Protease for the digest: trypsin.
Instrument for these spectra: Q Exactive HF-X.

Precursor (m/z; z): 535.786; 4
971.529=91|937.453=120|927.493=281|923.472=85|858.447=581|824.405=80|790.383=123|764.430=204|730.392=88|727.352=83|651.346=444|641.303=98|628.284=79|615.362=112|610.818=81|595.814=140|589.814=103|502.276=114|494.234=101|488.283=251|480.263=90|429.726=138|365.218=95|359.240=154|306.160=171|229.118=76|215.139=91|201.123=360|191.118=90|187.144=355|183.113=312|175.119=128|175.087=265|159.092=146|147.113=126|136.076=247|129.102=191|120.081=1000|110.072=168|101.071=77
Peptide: EVVTNHAGFLTIGADLHFAK
Confidence: probable
Modified residues: none
Molecular formula: C98H150N26O28
Calculated monoisotopic mass: 2139.1113 Da
Explained intensity: 55%
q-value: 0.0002
Protein: Phospholipid transfer protein (PLTP, P55058)
Taxon: Homo sapiens
Observed mass: 2139.115 Da
Residues the ladder does not order: E1-V2, V3-T11, G13-A14, F18-A19
Marked peaks:
971.529=91 y9|937.453=120 b9-H2O|927.493=281 ?|923.472=85 ?|858.447=581 y8|824.405=80 ?|790.383=123 b8-H2O|764.430=204 ?|730.392=88 y6|727.352=83 ?|651.346=444 ?|641.303=98 ?|628.284=79 ?|615.362=112 y5|610.818=81 ?|595.814=140 ?|589.814=103 ?|502.276=114 y4|494.234=101 ?|488.283=251 ?|480.263=90 ?|429.726=138 y8(2+)|365.218=95 y3|359.240=154 ?|306.160=171 ?|229.118=76 b2|215.139=91 int LT|201.123=360 a2|191.118=90 ?|187.144=355 int LT-CO|183.113=312 y3(2+)|175.119=128 ?|175.087=265 ?|159.092=146 ?|147.113=126 y1|136.076=247 ?|129.102=191 y1-H2O|120.081=1000 immonium F|110.072=168 immonium H|101.071=77 ?